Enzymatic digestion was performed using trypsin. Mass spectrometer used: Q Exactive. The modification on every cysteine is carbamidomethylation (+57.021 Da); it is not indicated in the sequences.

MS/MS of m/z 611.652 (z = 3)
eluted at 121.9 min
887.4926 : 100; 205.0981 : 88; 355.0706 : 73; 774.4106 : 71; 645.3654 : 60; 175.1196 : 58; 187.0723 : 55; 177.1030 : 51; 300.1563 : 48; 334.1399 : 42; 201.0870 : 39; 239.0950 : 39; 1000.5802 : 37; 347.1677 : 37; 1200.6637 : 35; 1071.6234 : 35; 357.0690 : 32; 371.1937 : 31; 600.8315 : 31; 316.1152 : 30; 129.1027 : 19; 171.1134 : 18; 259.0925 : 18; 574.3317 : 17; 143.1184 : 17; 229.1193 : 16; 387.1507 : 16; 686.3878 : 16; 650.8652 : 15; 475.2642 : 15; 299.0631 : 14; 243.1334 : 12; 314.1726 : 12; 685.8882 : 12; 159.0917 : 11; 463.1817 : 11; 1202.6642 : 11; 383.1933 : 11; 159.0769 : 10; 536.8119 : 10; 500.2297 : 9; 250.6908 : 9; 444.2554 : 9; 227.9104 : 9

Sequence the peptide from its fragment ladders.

With m/z 611.652 and charge 3+, the precursor has a neutral mass of 1831.934 Da.

The y-ion series, read from the C-terminus, with a start of 19.018 (water plus a proton):
y1 175.1196: +156.1018 = R
y3 347.1677: +172.0481 = a gap, perhaps D + G
y4 475.2642: +128.0965 = K
y5 574.3317: +99.0675 = V
y6 645.3654: +71.0337 = A
y7 774.4106: +129.0452 = E
y8 887.4926: +113.0820 = L/I
y9 1000.5802: +113.0876 = L/I
y10 1071.6234: +71.0432 = A
y11 1200.6637: +129.0403 = E
MH+ minus the last y ion: 632.28 = a gap of unknown composition

b ions in order from the N-terminus, measured from a proton (1.007):
b2 205.0981: +204.0908 = a gap, perhaps F + G
b3 334.1399: +129.0418 = E
b4 463.1817: +129.0418 = E

Across the two ladders, b 463.1817 to the complement of y 1200.6637: 170.10 = a gap, perhaps A + V, or G + L/I

From these steps alone: <204.0908>EE<170.10>EALLEAVK<172.0481>R. Read L as L or I.

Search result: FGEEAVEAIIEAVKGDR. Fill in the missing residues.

204.0908: FG, 204.090 by calculation
170.10: AV, 170.106 by calculation
172.0481: GD, 172.048 by calculation
The peptide's calculated mass is 1831.932 Da.

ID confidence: 99%
Fragment annotation:
m/z 143.12: int. AV-28
m/z 159.08: int. GE-28
m/z 171.11: int. AV
m/z 175.12: y(1)
m/z 177.10: a(2)
m/z 187.07: int. GE
m/z 201.09: int. EA
m/z 205.10: b(2)
m/z 229.12: int. VE
m/z 243.13: int. IE
m/z 259.09: int. EE
m/z 300.16: int. EAV
m/z 314.17: int. EAI
m/z 316.12: int. GEE
m/z 334.14: b(3)
m/z 347.17: y(3)
m/z 371.19: int. AVEA
m/z 387.15: int. GEEA
m/z 444.26: y(8)^2
m/z 463.18: b(4)
m/z 475.26: y(4)
m/z 574.33: y(5)
m/z 600.83: y(11)^2
m/z 645.37: y(6)
m/z 685.89: y(13)^2
m/z 686.39: y(13)^2 13C
m/z 774.41: y(7)
m/z 887.49: y(8)
m/z 1000.58: y(9)
m/z 1071.62: y(10)
m/z 1200.66: y(11)